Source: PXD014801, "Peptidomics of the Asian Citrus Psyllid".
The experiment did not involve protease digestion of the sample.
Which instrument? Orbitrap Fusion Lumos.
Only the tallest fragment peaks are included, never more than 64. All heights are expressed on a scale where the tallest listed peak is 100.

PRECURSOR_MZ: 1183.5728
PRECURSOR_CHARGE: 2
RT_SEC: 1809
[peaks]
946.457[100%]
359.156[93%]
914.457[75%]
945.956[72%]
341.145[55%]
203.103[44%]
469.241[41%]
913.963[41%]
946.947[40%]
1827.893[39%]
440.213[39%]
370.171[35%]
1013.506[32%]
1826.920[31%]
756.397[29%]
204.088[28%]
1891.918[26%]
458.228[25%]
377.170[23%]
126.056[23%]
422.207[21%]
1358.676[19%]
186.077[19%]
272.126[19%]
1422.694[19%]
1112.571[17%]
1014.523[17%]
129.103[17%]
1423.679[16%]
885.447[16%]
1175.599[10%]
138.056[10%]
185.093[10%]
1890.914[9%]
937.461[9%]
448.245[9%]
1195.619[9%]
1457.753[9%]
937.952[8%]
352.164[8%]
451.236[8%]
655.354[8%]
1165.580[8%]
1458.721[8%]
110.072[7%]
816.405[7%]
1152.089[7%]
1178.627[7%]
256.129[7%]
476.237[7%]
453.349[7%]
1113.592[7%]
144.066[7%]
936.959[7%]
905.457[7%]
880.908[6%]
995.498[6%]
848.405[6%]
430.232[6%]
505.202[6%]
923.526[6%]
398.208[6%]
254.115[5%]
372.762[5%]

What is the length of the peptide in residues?
Peptide length = 21 residues.

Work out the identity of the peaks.
y3 +HEI at 398.208, y5 +RT at 655.354, y6 +T at 756.397, y7 +E at 885.447, y8 +Q at 1013.506, y9 +V at 1112.571, y11 +YM(ox) at 1422.694, y16 at 1890.914, y16(2+) at 945.956, y17(2+) +V at 995.498, b2 +TT at 203.103, b4 +SS at 377.170, b5 +V at 476.237, y10-64 at 1195.619, y11-64 at 1358.676, y12-64 at 1457.753, y13-18(2+) at 816.405, y16-64 at 1826.920, y16-64(2+) at 913.963, y16-18(2+) at 936.959, b2-18 at 185.093, b3-18 at 272.126, b4-18 at 359.156, b5-18 at 458.228, a5 at 448.245, int. PGSQ at 370.171, int. PGSQV at 469.241, imm(H) at 110.072, y16-64(2+) isotope at 914.457, y16-18(2+) isotope at 937.461, y16(2+) isotope at 946.457

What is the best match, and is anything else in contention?
- TTSSVPGSQVYM(ox)VQETRTHEI, probability 0.99

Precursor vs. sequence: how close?
Since the calculated m/z is 1183.5683, the error works out to +3.8 ppm.